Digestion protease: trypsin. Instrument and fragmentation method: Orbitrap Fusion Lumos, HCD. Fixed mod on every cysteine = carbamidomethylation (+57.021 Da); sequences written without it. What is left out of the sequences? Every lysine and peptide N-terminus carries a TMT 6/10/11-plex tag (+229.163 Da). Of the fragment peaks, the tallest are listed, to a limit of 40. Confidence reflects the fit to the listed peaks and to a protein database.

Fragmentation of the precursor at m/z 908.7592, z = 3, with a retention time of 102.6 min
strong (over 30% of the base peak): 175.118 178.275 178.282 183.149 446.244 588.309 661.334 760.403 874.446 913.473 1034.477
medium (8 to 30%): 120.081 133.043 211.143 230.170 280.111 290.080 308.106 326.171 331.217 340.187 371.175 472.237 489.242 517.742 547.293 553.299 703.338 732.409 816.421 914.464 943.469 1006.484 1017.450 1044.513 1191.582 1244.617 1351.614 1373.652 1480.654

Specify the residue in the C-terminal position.
R, arginine.

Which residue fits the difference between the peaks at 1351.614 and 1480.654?
The step is 129.040; glutamate (E) has residue mass 129.043 and matches it.

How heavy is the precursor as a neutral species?
2723.256 Da, which is the difference m/z − 1.00728 multiplied by 3.

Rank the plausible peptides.
TN[+0.9840]TNVNCPIECFMPLDVQADR (confident)

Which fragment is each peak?
120.081 -> imm F, 133.043 -> imm C(cam), 175.118 -> y1+, 183.149 -> internal-PI-CO, 211.143 -> internal-PI, 230.170 -> whole tag, 280.111 -> internal-CF-CO, 290.080 -> internal-EC, 308.106 -> internal-CF, 326.171 -> internal-PLD, 331.217 -> b1+, 340.187 -> internal-PIE, 371.175 -> internal-CPI, 446.244 -> b2+, 489.242 -> y4+, 547.293 -> b3+, 553.299 -> internal-PLDVQ, 588.309 -> y5+, 661.334 -> b4+, 703.338 -> y6+, 732.409 -> a5+, 760.403 -> b5+, 816.421 -> y7+, 874.446 -> b6+, 913.473 -> y8+, 1006.484 -> a7+, 1017.450 -> b7-NH3+, 1034.477 -> b7+, 1044.513 -> y9+, 1191.582 -> y10+, 1244.617 -> b9+, 1351.614 -> y11+, 1373.652 -> b10+, 1480.654 -> y12+